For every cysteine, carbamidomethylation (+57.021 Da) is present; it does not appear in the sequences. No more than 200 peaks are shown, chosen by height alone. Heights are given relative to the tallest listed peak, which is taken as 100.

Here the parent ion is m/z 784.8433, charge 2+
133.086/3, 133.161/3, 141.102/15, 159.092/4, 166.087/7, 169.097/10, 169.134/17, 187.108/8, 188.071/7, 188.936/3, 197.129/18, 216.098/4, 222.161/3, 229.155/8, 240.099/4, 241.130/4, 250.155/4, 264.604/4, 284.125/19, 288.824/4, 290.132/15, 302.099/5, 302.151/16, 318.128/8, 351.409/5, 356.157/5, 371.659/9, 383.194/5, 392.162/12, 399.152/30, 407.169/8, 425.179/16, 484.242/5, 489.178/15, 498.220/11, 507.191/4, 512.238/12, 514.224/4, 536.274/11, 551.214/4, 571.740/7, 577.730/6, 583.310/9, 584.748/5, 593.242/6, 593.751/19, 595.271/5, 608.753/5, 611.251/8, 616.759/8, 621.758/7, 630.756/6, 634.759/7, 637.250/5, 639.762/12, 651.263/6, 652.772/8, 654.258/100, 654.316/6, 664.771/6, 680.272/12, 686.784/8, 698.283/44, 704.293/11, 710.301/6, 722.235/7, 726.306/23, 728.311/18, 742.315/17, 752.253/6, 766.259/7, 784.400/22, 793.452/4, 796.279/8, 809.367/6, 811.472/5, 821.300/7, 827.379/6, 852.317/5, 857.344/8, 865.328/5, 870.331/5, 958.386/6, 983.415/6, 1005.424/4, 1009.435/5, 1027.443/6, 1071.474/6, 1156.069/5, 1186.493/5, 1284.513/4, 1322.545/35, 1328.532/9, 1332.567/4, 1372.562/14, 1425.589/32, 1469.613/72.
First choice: VPADDLTDPAPATTF with a calcium ion in place of two protons (+37.947 Da); the site is not settled (confidence 90%)
Protein: ATP synthase subunit beta, mitochondrial (atp-2, P46561) | Residues: 371-385 | Organism: Caenorhabditis elegans | Precursor neutral mass: 1567.672 Da
Annotation: y1 (166.09), a2 (169.13), b2 (197.13), b3-H2O (250.16), b4 (383.19), b5 (498.22), y5 (536.27), y8 (857.34), b8 (865.33), y9 (958.39), y10 (1071.47), y11 (1186.49), y13 (1372.56), y14 (1469.61)

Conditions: Organism of origin: Caenorhabditis elegans. Sample details: strain: syp-4::ha(ie29); gfp::cosa-1(meIs8); genotype: HA-tagged SYP-4, GFP-tagged COSA-1; material: meiotic nuclei from germline; time: young adult (48 hours after L1); medium: peptone-enriched nematode growth medium with E. coli OP50; treatment: bait: anti-HA antibody (SYP-4::HA); extract: anti-HA immunoprecipitation, in-gel digestion. The peptides result from digestion with chymotrypsin.